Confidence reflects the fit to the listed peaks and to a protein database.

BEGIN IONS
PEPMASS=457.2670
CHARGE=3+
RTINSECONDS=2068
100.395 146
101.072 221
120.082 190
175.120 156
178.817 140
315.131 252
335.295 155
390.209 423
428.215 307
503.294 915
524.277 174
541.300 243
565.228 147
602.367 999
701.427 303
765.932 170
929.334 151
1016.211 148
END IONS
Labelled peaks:
  101.072 a1
  175.120 y1
  315.131 b3
  390.209 y3
  428.215 b4
  503.294 y4
  524.277 b5-NH3
  541.300 b5
  602.367 y5
  701.427 y6
Best match: QGEILQVVLSQR - secure, 99%
Modifications: none | Formula: C59H104N18O19 | Monoisotopic mass: 1368.7725 Da | Intensity explained: 76% | Backbone bonds with an ion: 8 of 11 | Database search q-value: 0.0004 | Precursor neutral mass: 1368.779 Da

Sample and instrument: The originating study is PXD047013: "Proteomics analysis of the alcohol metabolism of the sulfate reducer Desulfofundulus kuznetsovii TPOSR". Sample source (organism): Desulfofundulus sp. TPOSR. Recorded for this sample: strain: TPOSR (DSM 110707); genome: GCF_011393055.1; material: cells; treatment: lactate (20 mM) as electron donor; time: mid-exponential phase. The protease used was trypsin. The instrument was Orbitrap Exploris 480, and the fragmentation method was HCD.